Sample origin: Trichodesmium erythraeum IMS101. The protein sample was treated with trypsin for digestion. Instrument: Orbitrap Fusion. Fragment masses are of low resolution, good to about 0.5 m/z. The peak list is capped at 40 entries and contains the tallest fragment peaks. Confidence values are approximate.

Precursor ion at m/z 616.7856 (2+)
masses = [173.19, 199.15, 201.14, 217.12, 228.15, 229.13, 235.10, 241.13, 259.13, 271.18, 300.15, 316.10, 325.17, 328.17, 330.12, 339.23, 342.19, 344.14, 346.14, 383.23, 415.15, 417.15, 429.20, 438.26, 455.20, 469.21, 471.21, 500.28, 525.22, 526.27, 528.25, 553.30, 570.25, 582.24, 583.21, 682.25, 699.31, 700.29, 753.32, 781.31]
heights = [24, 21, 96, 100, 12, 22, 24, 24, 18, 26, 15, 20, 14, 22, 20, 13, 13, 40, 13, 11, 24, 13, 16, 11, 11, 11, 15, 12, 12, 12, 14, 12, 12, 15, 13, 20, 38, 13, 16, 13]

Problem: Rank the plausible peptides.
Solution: {"VEDALNGVAEES": "almost certain"}

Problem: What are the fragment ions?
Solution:
201.14  a2
229.13  b2
235.10  y2
316.10  a3
344.14  b3
346.14  y3-H2O
415.15  b4
417.15  y4-H2O
500.28  a5
528.25  b5
682.25  b7-NH3
699.31  b7
700.29  b7 M+1
781.31  b8-NH3

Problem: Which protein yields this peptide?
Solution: Photosystem antenna protein-like (Tery_1667, Q114Y6), residues 333 to 344.

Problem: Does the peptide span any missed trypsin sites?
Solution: Missed cleavages: none.

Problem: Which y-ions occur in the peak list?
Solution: y2.

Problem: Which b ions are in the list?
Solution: b2, b3, b4, b5 and b7.